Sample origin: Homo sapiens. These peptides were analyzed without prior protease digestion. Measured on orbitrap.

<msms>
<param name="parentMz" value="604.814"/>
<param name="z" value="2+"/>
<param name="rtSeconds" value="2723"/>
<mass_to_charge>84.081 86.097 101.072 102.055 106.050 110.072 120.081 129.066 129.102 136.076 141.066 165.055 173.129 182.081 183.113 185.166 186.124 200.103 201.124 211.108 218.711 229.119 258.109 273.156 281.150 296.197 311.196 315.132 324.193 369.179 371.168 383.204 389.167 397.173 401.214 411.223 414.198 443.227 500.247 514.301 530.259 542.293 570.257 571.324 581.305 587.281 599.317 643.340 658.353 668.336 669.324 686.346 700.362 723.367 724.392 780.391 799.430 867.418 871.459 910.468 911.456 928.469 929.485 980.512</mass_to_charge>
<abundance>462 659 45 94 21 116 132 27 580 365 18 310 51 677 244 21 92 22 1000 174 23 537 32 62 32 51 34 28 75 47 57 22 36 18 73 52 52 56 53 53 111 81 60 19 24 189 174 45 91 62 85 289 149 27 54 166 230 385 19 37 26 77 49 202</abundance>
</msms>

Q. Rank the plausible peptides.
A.
* EVISGKQEGVY - confident

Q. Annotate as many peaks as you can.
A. 201.124 -> a(2), 182.081 -> y(1), 86.097 -> immonium L/I, 229.119 -> b(2), 84.081 -> immonium K-NH3, 867.418 -> y(8), 136.076 -> immonium Y, 980.512 -> y(9), 211.108 -> b(2)-H2O, 780.391 -> y(7), 102.055 -> a(1), 186.124 -> internal GK, 928.469 -> b(9), 324.193 -> b(3)-H2O, 401.214 -> internal SGKQ, 273.156 -> internal SGK, 443.227 -> internal GKQE, 724.392 -> b(7)-H2O, 414.198 -> internal QEGV, 411.223 -> b(4)-H2O, 101.072 -> immonium Q, 910.468 -> b(9)-H2O, 258.109 -> internal QE, 281.150 -> y(2), 315.132 -> internal QEG, 723.367 -> y(6), 911.456 -> b(9)-NH3, 871.459 -> b(8)

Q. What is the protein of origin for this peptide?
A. Ectonucleoside triphosphate diphosphohydrolase 4 (ENTPD4, Q9Y227), residues 215 to 225; number of other genes with the same peptide: 1.

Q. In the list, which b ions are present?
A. b2, b8 and b9.